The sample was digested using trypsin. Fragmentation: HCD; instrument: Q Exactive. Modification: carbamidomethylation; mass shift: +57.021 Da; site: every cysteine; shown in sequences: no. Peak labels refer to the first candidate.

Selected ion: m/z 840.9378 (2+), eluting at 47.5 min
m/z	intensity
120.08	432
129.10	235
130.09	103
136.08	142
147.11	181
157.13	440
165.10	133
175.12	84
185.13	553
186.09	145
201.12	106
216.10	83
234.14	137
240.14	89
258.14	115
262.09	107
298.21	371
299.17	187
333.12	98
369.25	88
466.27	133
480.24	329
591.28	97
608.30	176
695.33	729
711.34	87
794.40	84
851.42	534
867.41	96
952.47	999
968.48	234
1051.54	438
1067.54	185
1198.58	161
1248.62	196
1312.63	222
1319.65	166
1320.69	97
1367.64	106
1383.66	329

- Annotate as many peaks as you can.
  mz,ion
147.11,y1
480.24,y4
608.30,y5
695.33,y6
794.40,y7
851.42,y8
952.47,y9
1051.54,y10
1198.58,y11
1312.63,y12
1383.66,y13
185.13,b2
298.21,b3
369.25,b4
129.10,y1-18
130.09,y1-17
258.14,y2-18
591.28,y5-17
1248.62,y12-64
1319.65,y13-64
466.27,b5-17
157.13,a2
186.09,int(AN)
201.12,int(VT)
216.10,int(SQ)
262.09,int(NM[Oxidation])
299.17,int(IAN)
333.12,int(ANM[Oxidation])
120.08,imm F

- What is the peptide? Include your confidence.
  ALIANM[Oxidation]VTGVSQGFEK 99%

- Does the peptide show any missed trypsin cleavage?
  Missed cleavages: none.